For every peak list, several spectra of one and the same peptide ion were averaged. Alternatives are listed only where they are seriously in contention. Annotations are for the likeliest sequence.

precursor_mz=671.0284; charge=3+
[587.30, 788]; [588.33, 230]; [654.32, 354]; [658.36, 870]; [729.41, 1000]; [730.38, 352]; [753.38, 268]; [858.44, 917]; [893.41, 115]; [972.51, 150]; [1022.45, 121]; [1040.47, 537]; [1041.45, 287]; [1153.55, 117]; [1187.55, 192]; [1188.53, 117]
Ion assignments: 587.30 [y5], 588.33 [y5 13C], 654.32 [b6], 658.36 [y6], 729.41 [y7], 730.38 [y7 13C], 753.38 [b7], 858.44 [y8], 893.41 [b9-H2O], 1022.45 [b10-H2O], 1040.47 [b10], 1041.45 [b10 13C], 1153.55 [b11], 1187.55 [y11], 1188.53 [y11 13C]
Peptide: DKIPAEVASEIEAAIADLR (0.90)
Modifications: none; Chemical formula: C87H147N23O31; Theoretical neutral mass: 2010.0633 Da; Matched intensity: 98%

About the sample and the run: Taxon: Zea mays. Fragment ions were generated by HCD. The fragment scans are low resolution (about ±0.5 m/z).